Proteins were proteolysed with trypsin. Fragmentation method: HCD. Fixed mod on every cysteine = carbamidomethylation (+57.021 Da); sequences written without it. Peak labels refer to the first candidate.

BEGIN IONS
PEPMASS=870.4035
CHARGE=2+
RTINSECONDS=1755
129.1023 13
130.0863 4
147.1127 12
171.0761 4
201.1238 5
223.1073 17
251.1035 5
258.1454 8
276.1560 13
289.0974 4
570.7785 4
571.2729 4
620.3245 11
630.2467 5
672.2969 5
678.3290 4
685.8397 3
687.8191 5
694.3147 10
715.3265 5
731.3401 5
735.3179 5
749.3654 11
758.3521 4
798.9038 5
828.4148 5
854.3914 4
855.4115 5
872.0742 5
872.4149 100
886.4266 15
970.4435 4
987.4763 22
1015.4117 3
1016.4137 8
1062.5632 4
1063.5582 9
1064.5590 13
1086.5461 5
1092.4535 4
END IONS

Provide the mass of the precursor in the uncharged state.
Result 1738.792 Da; calc: (m/z − 1.00728) × 2.

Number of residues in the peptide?
Length: 15 residues.

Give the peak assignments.
987.4763 -> y9; 223.1073 -> a2; 886.4266 -> y8; 276.1560 -> y2; 129.1023 -> y1-H2O; 147.1127 -> y1; 620.3245 -> y6; 749.3654 -> y7; 258.1454 -> y2-H2O; 251.1035 -> b2; 1086.5461 -> y10; 735.3179 -> b6-H2O; 130.0863 -> y1-NH3; 854.3914 -> b7; 970.4435 -> y9-NH3

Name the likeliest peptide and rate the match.
  SYSCRVTHEGSTVEK (confidence 99%)

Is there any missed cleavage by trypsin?
1, located after R5.

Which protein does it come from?
Immunoglobulin lambda constant 7 (IGLC7, A0M8Q6), residues 84 to 98.